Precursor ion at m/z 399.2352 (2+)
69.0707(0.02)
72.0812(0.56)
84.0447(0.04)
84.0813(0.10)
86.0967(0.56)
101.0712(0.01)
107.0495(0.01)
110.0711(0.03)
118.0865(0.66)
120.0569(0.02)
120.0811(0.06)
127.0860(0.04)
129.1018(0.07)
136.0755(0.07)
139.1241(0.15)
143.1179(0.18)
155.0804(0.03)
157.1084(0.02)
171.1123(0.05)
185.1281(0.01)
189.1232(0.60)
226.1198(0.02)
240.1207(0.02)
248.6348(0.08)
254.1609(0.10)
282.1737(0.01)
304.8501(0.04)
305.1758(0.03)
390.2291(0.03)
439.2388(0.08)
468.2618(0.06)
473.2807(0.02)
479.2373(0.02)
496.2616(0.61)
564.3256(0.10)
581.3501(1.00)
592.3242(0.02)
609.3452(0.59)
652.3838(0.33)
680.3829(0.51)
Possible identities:
  RPGQGIAV - confident
Elemental formula: C34H60N12O10
Theoretical neutral mass: 796.4555 Da
Precursor error: +0.4 ppm
Intensity explained: 86%
Species: Homo sapiens
Observed mass: 796.456 Da
Order not shown by the fragments: R1-P2, G3-Q4
Peak annotations:
m/z 118.09: y1+
m/z 189.12: y2+
m/z 254.16: b2+
m/z 439.24: b4+
m/z 496.26: b5+
m/z 248.63: b5++
m/z 609.35: b6+
m/z 305.18: b6++
m/z 680.38: b7+
m/z 171.11: y2-H2O+
m/z 479.24: b5-NH3+
m/z 240.12: b5-NH3++
m/z 592.32: b6-NH3+
m/z 581.35: a6+
m/z 652.38: a7+
m/z 390.23: parent-H2O++
m/z 127.09: internal PG-CO
m/z 155.08: internal PG
m/z 185.13: internal IA
m/z 72.08: immonium V
m/z 84.04: immonium Q-NH3
m/z 86.10: immonium L/I
m/z 101.07: immonium Q

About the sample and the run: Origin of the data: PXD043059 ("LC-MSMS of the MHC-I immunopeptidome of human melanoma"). The sample originates from Homo sapiens. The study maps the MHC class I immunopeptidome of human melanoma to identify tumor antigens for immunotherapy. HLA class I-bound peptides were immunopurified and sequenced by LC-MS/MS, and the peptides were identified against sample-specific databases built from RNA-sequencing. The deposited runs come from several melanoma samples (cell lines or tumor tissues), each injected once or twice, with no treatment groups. Conditions of this sample: extract: MHC class I immunoprecipitated peptides. The workflow contained no protease digestion step. Instrument: orbitrap.